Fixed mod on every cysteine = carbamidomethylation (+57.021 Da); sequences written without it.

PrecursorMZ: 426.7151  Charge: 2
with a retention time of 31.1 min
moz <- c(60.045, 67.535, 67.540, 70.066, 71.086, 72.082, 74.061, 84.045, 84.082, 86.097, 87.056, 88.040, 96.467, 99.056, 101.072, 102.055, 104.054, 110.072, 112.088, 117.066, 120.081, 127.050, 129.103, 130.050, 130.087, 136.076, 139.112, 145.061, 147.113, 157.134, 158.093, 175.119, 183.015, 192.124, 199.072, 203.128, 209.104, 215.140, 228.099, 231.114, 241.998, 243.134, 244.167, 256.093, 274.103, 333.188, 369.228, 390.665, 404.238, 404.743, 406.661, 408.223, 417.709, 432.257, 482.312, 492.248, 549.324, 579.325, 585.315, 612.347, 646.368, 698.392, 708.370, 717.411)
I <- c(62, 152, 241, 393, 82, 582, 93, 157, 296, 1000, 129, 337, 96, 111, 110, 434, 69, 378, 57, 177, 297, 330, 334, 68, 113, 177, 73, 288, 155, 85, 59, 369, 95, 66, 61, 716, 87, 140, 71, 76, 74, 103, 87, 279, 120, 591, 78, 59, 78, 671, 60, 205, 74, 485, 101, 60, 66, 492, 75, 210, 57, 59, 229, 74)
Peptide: GSEFVSAR, probability 99%
Chemical formula: C36H57N11O13
Cleavages seen: 5 of 7
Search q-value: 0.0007
Peak identities:
60.045  Imm-S
72.082  Imm-V
84.045  Imm-E-H2O
102.055  Imm-E
112.088  Imm-R-NH3
117.066  a2
120.081  Imm-F
127.050  b2-H2O
145.061  b2
158.093  y1-NH3
175.119  y1
256.093  b3-H2O
274.103  b3
333.188  y3
417.709  p-H2O^2
432.257  y4
579.325  y5
708.370  y6

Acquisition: Organisms in this study: Caenorhabditis briggsae and Pristionchus pacificus. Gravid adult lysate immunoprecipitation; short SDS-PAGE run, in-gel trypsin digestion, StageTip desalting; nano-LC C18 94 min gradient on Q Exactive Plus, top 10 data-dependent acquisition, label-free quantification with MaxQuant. Sample conditions: material: whole animals (gravid adults); genotype: wild type; treatment: IgG control (rabbit IgG); time: adult; extract: immunoprecipitation. Protease: trypsin. The spectra come from Q Exactive Plus, and fragmentation was by HCD.